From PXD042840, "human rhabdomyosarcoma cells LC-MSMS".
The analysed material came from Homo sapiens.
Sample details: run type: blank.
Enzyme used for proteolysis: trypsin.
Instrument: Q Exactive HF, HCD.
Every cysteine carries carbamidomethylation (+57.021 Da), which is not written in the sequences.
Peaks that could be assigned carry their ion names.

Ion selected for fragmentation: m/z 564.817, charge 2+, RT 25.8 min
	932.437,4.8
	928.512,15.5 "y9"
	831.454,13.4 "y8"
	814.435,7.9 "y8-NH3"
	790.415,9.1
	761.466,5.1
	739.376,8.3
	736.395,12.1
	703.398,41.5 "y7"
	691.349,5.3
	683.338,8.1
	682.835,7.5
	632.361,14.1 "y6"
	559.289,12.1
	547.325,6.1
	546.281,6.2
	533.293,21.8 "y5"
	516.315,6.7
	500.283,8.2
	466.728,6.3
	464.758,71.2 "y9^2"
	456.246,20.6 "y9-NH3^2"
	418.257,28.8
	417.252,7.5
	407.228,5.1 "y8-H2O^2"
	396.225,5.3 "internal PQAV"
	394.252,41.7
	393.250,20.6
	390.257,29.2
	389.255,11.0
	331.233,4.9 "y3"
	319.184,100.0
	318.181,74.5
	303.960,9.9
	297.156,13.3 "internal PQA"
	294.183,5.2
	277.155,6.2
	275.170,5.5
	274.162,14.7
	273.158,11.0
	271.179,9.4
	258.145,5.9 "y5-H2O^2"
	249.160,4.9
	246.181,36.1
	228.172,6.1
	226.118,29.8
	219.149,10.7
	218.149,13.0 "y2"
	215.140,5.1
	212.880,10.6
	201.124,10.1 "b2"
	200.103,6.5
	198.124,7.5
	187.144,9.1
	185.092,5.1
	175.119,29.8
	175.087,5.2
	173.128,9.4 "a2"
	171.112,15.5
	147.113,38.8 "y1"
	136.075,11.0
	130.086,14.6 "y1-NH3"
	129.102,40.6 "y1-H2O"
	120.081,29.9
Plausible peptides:
- LSPQAVN(deam)SIAK, probability 99%
PTMs: deamidation on N7
Molecular formula: C49H85N13O17
Calculated monoisotopic mass: 1127.6186 Da
Matched intensity: 34%
Source protein: Sorcin (SRI, P30626)
Observed mass: 1127.619 Da
Residues the ladder does not order: L1-S2, N7-S8